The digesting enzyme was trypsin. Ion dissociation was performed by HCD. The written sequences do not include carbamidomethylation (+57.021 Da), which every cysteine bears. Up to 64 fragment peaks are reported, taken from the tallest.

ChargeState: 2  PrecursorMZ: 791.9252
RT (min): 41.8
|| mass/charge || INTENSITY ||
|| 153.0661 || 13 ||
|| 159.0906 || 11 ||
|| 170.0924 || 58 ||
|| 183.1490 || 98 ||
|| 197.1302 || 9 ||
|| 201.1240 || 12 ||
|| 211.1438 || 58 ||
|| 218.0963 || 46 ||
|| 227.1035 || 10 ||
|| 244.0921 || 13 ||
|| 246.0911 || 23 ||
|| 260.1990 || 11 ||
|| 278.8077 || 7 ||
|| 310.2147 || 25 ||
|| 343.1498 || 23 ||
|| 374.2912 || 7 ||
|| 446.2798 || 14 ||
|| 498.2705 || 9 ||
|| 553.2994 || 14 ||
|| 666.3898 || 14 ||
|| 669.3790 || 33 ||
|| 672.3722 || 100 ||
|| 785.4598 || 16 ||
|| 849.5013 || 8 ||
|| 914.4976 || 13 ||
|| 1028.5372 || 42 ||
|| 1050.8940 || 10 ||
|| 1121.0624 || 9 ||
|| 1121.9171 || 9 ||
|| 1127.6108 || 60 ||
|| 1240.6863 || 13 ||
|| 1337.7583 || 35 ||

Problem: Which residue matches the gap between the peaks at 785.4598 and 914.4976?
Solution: The interval measures 129.0378 and matches glutamate (E), residue mass 129.0426.

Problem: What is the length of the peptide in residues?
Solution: 13 residues in total.

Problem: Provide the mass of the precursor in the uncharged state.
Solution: 1581.836 Da, the result of (m/z minus 1.00728) times 2.

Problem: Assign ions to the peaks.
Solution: y5 (672.3722) | int(PI-28) (183.1490) | y9 (1127.6108) | int(PI) (211.1438) | a2 (218.0963) | y8 (1028.5372) | y11 (1337.7583) | y11(2+) (669.3790) | int(PIV) (310.2147) | b2 (246.0911) | b3 (343.1498) | y6 (785.4598) | y3 (446.2798) | int(PIVNE) (553.2994) | int(NE) (244.0921) | y7 (914.4976) | y10 (1240.6863) | imm(W) (159.0906) | y2 (260.1990) | int(PE) (227.1035)

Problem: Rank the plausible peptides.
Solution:
1. NMPIVNEIPEWLK	90%

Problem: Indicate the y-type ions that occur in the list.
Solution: y2, y3, y5, y6, y7, y8, y9, y10 and y11.

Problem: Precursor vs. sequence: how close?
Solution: Taking 791.9185 as the calculated m/z, the error equals +8.4 ppm.

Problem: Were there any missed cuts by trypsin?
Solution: No.